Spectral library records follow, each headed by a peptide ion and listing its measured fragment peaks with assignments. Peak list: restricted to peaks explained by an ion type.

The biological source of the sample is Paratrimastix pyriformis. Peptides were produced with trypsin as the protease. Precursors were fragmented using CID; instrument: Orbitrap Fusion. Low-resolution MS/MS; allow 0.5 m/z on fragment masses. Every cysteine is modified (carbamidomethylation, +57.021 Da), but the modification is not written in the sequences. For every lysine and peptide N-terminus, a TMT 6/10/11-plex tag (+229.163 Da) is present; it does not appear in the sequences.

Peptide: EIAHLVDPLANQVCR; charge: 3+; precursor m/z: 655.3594
340.75 (29%) b4^2+,
397.21 (26%) b5^2+,
434.17 (4%) y3,
446.83 (16%) b6^2+,
479.33 (16%) y8^2+,
504.27 (100%) b7^2+,
543.31 (13%) b3,
552.79 (7%) b8^2+,
609.35 (7%) b9^2+,
644.87 (11%) b10^2+,
676.23 (9%) y5,
680.34 (12%) b4,
701.94 (4%) b11^2+,
747.35 (14%) y6,
957.57 (52%) y8,
958.53 (3%) y8 M+1,
1007.68 (6%) b7,
1072.64 (18%) y9,
1073.67 (3%) y9 M+1,
1171.74 (10%) y10
Estimated confidence: secure